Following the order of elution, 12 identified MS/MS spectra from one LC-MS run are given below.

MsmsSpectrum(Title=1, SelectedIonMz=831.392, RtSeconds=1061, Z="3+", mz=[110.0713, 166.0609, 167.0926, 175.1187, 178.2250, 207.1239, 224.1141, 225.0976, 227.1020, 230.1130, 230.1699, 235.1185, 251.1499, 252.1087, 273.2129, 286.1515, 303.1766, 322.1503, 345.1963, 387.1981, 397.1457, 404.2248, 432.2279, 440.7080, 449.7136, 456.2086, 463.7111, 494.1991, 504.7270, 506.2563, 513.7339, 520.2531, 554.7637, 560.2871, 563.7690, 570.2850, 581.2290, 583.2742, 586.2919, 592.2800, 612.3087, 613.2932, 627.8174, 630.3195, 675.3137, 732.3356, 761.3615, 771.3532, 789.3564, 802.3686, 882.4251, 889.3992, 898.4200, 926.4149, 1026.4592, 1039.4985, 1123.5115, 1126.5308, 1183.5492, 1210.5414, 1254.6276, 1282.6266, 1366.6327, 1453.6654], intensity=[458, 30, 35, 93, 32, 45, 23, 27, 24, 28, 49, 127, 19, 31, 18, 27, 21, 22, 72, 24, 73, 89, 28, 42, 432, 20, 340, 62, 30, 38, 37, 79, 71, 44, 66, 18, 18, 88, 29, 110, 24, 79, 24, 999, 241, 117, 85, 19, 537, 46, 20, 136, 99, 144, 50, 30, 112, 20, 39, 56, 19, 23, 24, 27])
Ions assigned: 175.1187 is y1 +R, 303.1766 is y2 +Q, 404.2248 is y3 +T, 630.3195 is y5 +PE, 802.3686 is y7 +GD, 889.3992 is y8 +S, 1026.4592 is y9 +H, 513.7339 is y9^2, 1123.5115 is y10 +P, 1210.5414 is y11 +S, 1366.6327 is y13 +GV, 1453.6654 is y14 +S, 345.1963 is b1 +(tmt)-D, 432.2279 is b2 +S, 560.2871 is b3 +Q, 675.3137 is b4 +D, 732.3356 is b5 +G, 789.3564 is b6 +G, 926.4149 is b7 +H, 463.7111 is b7^2, 1039.4985 is b8 +L, 520.2531 is b8^2, 1126.5308 is b9 +S, 563.7690 is b9^2, 1183.5492 is b10 +G, 592.2800 is b10^2, 1282.6266 is b11 +V, 286.1515 is y2-NH3, 387.1981 is y3-NH3, 612.3087 is y5-H2O, 613.2932 is y5-NH3, 504.7270 is y9-H2O^2, 771.3532 is b6-H2O, 554.7637 is b9-H2O^2, 583.2742 is b10-H2O^2, 761.3615 is a6, 898.4200 is a7, 1254.6276 is a11, 207.1239 is PH-CO internal, 225.0976 is HS internal, 227.1020 is PE internal, 230.1130 is TQ internal, 235.1185 is PH internal, 251.1499 is HL internal, 252.1087 is GGH internal, 322.1503 is SPH internal, 397.1457 is HSGD internal, 456.2086 is PETQ internal, 494.1991 is PHSGD internal, 110.0713 is imm(H), 230.1699 is whole tag
Top candidate: (tmt)-DSQDGGHLSGVSPHSGDPETQR
Confidence in the match: very strong, 99%
Matched intensity: 87%
Neutral mass: 2491.154 Da

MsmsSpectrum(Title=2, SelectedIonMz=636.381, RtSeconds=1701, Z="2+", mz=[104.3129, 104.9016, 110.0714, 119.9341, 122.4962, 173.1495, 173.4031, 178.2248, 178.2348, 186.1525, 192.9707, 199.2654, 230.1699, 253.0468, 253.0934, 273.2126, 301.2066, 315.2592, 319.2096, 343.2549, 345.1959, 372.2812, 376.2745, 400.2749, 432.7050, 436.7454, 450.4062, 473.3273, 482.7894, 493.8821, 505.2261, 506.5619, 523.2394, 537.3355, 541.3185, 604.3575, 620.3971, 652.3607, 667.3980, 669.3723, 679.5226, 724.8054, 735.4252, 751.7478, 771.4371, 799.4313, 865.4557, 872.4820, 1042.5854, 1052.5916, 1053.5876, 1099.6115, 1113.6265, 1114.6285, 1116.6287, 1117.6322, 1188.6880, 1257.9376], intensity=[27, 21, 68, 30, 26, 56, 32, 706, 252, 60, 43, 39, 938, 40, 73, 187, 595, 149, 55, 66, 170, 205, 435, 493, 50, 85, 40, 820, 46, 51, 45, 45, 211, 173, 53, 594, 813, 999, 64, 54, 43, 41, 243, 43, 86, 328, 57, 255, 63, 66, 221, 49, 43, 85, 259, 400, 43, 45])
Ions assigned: 376.2745 is y1 +K(tmt), 473.3273 is y2 +P, 620.3971 is y3 +F, 735.4252 is y4 +D, 872.4820 is y5 +H, 436.7454 is y5^2, 301.2066 is b1 +(tmt)-A, 400.2749 is b2 +V, 537.3355 is b3 +H, 652.3607 is b4 +D, 799.4313 is b5 +F, 273.2126 is a1, 372.2812 is a2, 771.4371 is a5, 253.0934 is HD internal, 110.0714 is imm(H), 230.1699 is whole tag
Top candidate: (tmt)-AVHDFPK(tmt)
Confidence in the match: very strong, 99%
Matched intensity: 60%
Neutral mass: 1270.747 Da

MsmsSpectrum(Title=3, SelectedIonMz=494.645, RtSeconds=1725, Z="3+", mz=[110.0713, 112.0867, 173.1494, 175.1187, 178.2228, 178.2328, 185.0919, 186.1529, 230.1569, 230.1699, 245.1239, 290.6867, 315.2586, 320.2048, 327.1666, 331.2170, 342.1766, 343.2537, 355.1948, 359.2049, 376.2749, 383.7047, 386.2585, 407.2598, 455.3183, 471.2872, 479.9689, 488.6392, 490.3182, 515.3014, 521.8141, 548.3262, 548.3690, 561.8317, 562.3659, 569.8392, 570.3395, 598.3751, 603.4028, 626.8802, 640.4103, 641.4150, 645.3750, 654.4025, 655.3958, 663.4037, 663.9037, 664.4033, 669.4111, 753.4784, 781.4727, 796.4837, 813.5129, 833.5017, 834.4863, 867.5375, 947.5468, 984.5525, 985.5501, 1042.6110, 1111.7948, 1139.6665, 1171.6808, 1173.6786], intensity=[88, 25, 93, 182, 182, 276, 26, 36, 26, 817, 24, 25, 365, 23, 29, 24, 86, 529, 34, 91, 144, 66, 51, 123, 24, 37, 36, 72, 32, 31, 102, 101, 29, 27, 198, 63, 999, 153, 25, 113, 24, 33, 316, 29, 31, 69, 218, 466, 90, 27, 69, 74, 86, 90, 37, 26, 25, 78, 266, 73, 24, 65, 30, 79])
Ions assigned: 175.1187 is y1 +R, 359.2049 is y3 +PS, 813.5129 is y5 +PK(tmt), 407.2598 is y5^2, 471.2872 is y7^2 +GA, 1042.6110 is y8 +T, 521.8141 is y8^2, 1139.6665 is y9 +P, 570.3395 is y9^2, 343.2537 is b1 +(tmt)-L, 598.3751 is b4 +PTG, 669.4111 is b5 +A, 562.3659 is b7^2 +PK(tmt), 654.4025 is b9^2 +PS, 245.1239 is y2-NH3, 342.1766 is y3-NH3, 796.4837 is y5-NH3, 561.8317 is y9-NH3^2, 315.2586 is a1, 641.4150 is a5, 488.6392 is p-H2O^3, 185.0919 is PS internal, 327.1666 is PTGA internal, 455.3183 is PK(tmt) internal, 781.4727 is PTGAPK(tmt) internal, 112.0867 is imm(R-NH3), 230.1699 is whole tag
Top candidate: (tmt)-LPTGAPK(tmt)PSR
Confidence in the match: very strong, 99%
Matched intensity: 57%
Neutral mass: 1480.913 Da

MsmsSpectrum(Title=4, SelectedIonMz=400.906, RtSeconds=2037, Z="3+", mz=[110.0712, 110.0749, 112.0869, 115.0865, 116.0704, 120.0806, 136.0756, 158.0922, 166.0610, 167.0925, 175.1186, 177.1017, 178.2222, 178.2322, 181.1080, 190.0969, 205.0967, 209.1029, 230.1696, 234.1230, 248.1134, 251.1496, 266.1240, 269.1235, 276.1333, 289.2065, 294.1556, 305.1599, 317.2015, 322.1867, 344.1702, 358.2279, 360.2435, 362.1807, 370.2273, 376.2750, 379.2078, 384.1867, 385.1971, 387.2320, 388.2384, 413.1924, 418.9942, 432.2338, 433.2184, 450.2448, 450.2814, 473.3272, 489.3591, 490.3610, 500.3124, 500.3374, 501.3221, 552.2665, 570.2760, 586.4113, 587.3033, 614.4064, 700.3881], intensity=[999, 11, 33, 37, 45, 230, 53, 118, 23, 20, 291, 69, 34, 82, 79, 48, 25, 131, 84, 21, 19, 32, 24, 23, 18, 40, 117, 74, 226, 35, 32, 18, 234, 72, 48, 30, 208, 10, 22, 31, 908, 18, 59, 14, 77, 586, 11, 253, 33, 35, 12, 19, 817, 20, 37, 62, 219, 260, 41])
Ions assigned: 175.1186 is y1 +R, 322.1867 is y2 +F, 379.2078 is y3 +G, 450.2448 is y4 +A, 587.3033 is y5 +H, 294.1556 is y5^2, 700.3881 is y6 +L, 317.2015 is b1 +(tmt)-S, 388.2384 is b2 +A, 501.3221 is b3 +L, 614.4064 is b4 +L, 158.0922 is y1-NH3, 305.1599 is y2-NH3, 362.1807 is y3-NH3, 432.2338 is y4-H2O, 433.2184 is y4-NH3, 570.2760 is y5-NH3, 370.2273 is b2-H2O, 289.2065 is a1, 360.2435 is a2, 473.3272 is a3, 586.4113 is a4, 177.1017 is GF-CO internal, 181.1080 is HA-CO internal, 205.0967 is GF internal, 209.1029 is HA internal, 251.1496 is LH internal, 266.1240 is HAG internal, 276.1333 is AGF internal, 413.1924 is HAGF internal, 110.0712 is imm(H), 112.0869 is imm(R-NH3), 120.0806 is imm(F), 230.1696 is whole tag
Top candidate: (tmt)-SALLHAGFR
Confidence in the match: very strong, 99%
Matched intensity: 90%
Neutral mass: 1199.696 Da

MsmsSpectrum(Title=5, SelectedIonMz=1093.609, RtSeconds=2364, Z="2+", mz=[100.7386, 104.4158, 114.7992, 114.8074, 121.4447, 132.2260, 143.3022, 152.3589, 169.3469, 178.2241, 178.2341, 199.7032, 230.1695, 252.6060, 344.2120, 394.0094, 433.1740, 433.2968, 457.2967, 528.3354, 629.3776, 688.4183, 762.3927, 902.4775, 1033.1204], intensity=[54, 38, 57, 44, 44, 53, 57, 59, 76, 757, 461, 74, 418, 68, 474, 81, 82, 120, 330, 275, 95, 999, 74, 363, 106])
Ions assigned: 433.2968 is y2 +GK(tmt), 688.4183 is y5 +PGT, 344.2120 is b1 +(tmt)-N, 457.2967 is b2 +L, 528.3354 is b3 +A, 629.3776 is b4 +T, 902.4775 is b7 +SAD, 230.1695 is whole tag
Top candidate: (tmt)-NLATSADTPPSTIPGTGK(tmt)
Confidence in the match: strong, 90%
Matched intensity: 58%
Neutral mass: 2185.203 Da

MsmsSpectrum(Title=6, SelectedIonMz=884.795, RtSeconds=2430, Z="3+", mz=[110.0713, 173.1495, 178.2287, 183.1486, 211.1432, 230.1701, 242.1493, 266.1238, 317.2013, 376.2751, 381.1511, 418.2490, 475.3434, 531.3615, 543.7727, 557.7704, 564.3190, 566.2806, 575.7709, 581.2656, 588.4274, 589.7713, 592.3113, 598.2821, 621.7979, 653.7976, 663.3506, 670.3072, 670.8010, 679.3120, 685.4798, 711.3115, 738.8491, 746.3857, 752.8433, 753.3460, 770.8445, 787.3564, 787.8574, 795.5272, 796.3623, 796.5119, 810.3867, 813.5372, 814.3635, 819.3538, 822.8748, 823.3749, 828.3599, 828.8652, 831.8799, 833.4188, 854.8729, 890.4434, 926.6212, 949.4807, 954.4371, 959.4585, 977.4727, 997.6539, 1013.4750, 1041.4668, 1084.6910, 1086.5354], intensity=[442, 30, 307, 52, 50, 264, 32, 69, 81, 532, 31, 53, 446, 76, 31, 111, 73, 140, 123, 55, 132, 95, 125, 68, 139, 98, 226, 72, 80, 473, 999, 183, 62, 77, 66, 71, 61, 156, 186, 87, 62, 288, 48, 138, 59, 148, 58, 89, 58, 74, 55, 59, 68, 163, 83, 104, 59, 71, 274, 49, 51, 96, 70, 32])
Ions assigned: 376.2751 is y1 +K(tmt), 475.3434 is y2 +V, 588.4274 is y3 +I, 685.4798 is y4 +P, 813.5372 is y5 +Q, 926.6212 is y6 +I, 997.6539 is y7 +A, 1084.6910 is y8 +S, 317.2013 is b1 +(tmt)-S, 418.2490 is b2 +T, 592.3113 is b4 +SS, 663.3506 is b5 +A, 810.3867 is b6 +M(ox), 954.4371 is b8 +SG, 1041.4668 is b9 +S, 589.7713 is b10^2 +H, 653.7976 is b11^2 +Q, 711.3115 is b12^2 +D, 828.3599 is b14^2 +FS, 796.5119 is y5-NH3, 746.3857 is b6-CH4SO, 833.4188 is b7-CH4SO, 890.4434 is b8-CH4SO, 977.4727 is b9-CH4SO, 819.3538 is b14-H2O^2, 854.8729 is b15-H2O^2, 564.3190 is a4, 1013.4750 is a9, 183.1486 is PI-CO internal, 211.1432 is PI internal, 242.1493 is IQ internal, 266.1238 is HQ internal, 381.1511 is HQD internal, 110.0713 is imm(H), 230.1701 is whole tag, 828.8652 is b14^2 iso1
Top candidate: (tmt)-STSSAM(ox)SGSHQDFSAIQPIVK(tmt)
Confidence in the match: very strong, 99%
Matched intensity: 66%
Neutral mass: 2651.363 Da

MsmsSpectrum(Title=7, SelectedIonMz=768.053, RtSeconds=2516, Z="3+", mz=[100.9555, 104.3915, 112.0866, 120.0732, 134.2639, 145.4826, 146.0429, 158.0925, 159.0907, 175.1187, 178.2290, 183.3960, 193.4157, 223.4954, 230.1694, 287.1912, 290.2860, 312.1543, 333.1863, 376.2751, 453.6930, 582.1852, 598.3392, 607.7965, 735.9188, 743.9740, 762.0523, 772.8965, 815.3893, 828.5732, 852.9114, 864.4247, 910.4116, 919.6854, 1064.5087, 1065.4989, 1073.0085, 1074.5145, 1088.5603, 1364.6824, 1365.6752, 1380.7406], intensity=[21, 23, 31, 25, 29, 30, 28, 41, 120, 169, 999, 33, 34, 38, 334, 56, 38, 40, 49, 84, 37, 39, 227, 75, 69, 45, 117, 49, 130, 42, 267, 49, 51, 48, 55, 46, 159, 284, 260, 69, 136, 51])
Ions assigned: 175.1187 is y1 +R, 333.1863 is y3 +SA, 1088.5603 is y10, 772.8965 is y14^2, 852.9114 is y15^2 +C(cam), 910.4116 is y16^2 +D, 287.1912 is b1 +(tmt)-G, 598.3392 is b4 +PVD, 815.3893 is b6 +C(cam)G, 607.7965 is b9^2 +WGR, 864.4247 is b14^2, 1064.5087 is b18^2, 158.0925 is y1-NH3, 762.0523 is p-H2O^3, 312.1543 is PVD internal, 112.0866 is imm(R-NH3), 159.0907 is imm(W), 230.1694 is whole tag
Top candidate: (tmt)-GPVDC(cam)GWGRPISESLESAR
Confidence in the match: very strong, 99%
Matched intensity: 47%
Neutral mass: 2301.137 Da

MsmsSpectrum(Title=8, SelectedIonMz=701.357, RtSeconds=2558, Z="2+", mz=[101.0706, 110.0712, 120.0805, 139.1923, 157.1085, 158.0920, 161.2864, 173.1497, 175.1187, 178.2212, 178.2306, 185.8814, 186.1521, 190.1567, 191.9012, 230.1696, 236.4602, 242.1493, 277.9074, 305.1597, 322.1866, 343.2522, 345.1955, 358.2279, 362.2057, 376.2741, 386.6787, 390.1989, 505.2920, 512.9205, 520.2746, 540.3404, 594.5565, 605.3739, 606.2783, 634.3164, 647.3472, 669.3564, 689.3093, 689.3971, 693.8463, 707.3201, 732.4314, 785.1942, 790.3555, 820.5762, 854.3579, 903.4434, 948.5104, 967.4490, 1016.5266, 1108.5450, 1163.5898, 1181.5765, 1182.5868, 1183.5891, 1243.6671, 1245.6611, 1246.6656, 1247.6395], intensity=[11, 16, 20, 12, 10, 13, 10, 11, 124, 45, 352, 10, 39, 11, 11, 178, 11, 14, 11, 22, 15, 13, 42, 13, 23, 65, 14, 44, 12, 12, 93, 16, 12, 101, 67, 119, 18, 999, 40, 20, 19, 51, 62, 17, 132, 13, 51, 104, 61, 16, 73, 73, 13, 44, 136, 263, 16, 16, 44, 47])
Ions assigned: 175.1187 is y1 +R, 322.1866 is y2 +F, 390.1989 is b1 +(tmt)-C(cam), 606.2783 is b3 +SE, 707.3201 is b4 +T, 854.3579 is b5 +M(ox), 967.4490 is b6 +L, 157.1085 is y1-H2O, 158.0920 is y1-NH3, 305.1597 is y2-NH3, 948.5104 is y8-CH4SO, 689.3093 is b4-H2O, 790.3555 is b5-CH4SO, 903.4434 is b6-CH4SO, 1016.5266 is b7-CH4SO, 1163.5898 is b8-CH4SO, 362.2057 is a1, 669.3564 is p-CH4SO^2, 120.0805 is imm(F), 230.1696 is whole tag
Top candidate: (tmt)-C(cam)SETM(ox)LLFR
Confidence in the match: strong, 90%
Matched intensity: 52%
Neutral mass: 1400.699 Da

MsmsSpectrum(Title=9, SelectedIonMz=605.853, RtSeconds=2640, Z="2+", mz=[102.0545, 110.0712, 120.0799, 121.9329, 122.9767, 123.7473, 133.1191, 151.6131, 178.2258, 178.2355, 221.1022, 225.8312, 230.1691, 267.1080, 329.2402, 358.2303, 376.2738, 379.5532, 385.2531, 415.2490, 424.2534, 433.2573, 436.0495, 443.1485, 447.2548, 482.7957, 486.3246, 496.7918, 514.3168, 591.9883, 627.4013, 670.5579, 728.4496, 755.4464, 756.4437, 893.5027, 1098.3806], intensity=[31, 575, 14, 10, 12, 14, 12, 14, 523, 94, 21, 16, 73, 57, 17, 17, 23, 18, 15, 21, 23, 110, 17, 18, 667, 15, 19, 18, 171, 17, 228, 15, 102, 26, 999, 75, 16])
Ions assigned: 358.2303 is b1 +(tmt)-Q, 415.2490 is b2 +G, 514.3168 is b3 +V, 627.4013 is b4 +L, 756.4437 is b5 +E, 893.5027 is b6 +H, 447.2548 is b6^2, 496.7918 is b7^2 +V, 486.3246 is a3, 728.4496 is a5, 267.1080 is EH internal, 102.0545 is imm(E), 110.0712 is imm(H), 230.1691 is whole tag
Top candidate: (tmt)-QGVLEHVLS
Confidence in the match: very strong, 98%
Matched intensity: 74%
Neutral mass: 1209.691 Da

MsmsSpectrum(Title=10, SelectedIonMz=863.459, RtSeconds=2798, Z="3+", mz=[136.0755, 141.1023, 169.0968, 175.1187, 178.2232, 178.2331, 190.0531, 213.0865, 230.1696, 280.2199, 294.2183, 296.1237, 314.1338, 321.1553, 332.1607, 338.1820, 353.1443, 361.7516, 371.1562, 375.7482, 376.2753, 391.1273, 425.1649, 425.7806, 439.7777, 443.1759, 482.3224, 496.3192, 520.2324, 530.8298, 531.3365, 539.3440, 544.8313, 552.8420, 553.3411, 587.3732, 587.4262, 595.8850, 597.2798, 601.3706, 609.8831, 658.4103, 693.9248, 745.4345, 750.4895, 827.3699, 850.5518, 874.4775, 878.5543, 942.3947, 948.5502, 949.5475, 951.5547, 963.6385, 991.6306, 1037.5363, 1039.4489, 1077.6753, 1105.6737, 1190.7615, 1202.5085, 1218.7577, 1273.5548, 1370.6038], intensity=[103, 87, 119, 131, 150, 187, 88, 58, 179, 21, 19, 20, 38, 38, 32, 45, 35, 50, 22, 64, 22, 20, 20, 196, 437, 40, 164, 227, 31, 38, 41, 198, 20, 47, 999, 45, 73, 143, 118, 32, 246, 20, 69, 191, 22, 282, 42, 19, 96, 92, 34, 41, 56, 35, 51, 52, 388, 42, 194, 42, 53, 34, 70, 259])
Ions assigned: 175.1187 is y1 +R, 338.1820 is y2 +Y, 597.2798 is y4 +C(cam)V, 827.3699 is y6 +TE, 942.3947 is y7 +D, 1039.4489 is y8 +P, 520.2324 is y8^2, 1202.5085 is y9 +Y, 1273.5548 is y10 +A, 1370.6038 is y11 +P, 587.4262 is b1 +(tmt)-K(tmt), 294.2183 is b1^2, 750.4895 is b2 +Y, 375.7482 is b2^2, 878.5543 is b3 +Q, 439.7777 is b3^2, 991.6306 is b4 +L, 496.3192 is b4^2, 1105.6737 is b5 +N, 553.3411 is b5^2, 1218.7577 is b6 +L, 609.8831 is b6^2, 658.4103 is b7^2 +P, 693.9248 is b8^2 +A, 321.1553 is y2-NH3, 544.8313 is b5-NH3^2, 601.3706 is b6-NH3^2, 850.5518 is a3, 963.6385 is a4, 1077.6753 is a5, 1190.7615 is a6, 141.1023 is PA-CO internal, 169.0968 is PA internal, 213.0865 is PD internal, 296.1237 is PDT-H2O internal, 314.1338 is PDT internal, 332.1607 is PAY internal, 391.1273 is TEC(cam) internal, 443.1759 is PDTE internal, 136.0755 is imm(Y), 230.1696 is whole tag
Top candidate: (tmt)-K(tmt)YQLNLPAYPDTEC(cam)VYR
Confidence in the match: very strong, 99%
Matched intensity: 73%
Neutral mass: 2587.355 Da

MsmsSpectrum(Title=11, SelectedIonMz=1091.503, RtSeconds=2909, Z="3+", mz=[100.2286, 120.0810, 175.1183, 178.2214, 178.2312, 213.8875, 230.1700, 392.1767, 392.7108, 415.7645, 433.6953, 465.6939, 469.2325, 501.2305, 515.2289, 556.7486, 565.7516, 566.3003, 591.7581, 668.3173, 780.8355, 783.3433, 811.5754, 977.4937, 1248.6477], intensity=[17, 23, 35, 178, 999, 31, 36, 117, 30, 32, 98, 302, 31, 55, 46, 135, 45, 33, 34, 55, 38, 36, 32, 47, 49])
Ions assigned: 175.1183 is y1 +R, 977.4937 is y9, 1248.6477 is y12 +AVT, 668.3173 is b4, 783.3433 is b5 +D, 392.1767 is b5^2, 465.6939 is b6^2 +M(ox), 515.2289 is b7^2 +V, 565.7516 is b8^2 +T, 780.8355 is b12^2, 556.7486 is b8-H2O^2, 120.0810 is imm(F), 230.1700 is whole tag
Top candidate: (tmt)-DAHDDM(ox)VTSEVDFTSEAVTATETSEALR
Confidence in the match: strong, 90%
Matched intensity: 38%
Neutral mass: 3271.487 Da

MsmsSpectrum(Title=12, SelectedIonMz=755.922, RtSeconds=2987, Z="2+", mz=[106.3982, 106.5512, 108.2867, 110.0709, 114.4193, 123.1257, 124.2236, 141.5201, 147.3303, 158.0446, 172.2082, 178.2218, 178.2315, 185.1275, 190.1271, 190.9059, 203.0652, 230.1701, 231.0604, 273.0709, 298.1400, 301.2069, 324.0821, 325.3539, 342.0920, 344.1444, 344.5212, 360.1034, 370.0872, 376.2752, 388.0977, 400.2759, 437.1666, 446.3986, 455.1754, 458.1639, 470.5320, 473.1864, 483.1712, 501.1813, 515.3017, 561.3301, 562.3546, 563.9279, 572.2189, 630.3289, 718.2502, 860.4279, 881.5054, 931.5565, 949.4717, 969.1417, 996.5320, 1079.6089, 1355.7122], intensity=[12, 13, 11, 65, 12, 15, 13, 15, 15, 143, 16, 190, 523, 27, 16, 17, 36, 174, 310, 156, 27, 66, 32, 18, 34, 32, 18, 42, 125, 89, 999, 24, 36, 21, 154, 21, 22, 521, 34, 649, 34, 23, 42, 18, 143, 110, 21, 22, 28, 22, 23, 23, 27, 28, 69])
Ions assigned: 376.2752 is y1 +K(tmt), 562.3546 is y2 +W, 881.5054 is y5 +FTA, 996.5320 is y6 +D, 301.2069 is b1 +(tmt)-A, 400.2759 is b2 +V, 515.3017 is b3 +D, 630.3289 is b4 +D, 860.4279 is b6-H2O, 230.1701 is whole tag
Top candidate: (tmt)-AVDDFTAWK(tmt)
Confidence in the match: strong, 90%
Matched intensity: 11%
Neutral mass: 1509.829 Da

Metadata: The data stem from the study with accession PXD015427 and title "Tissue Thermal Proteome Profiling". This one is from Rattus norvegicus. For digestion, trypsin was used. The measurements used Q Exactive as the mass spectrometer and HCD for fragmentation.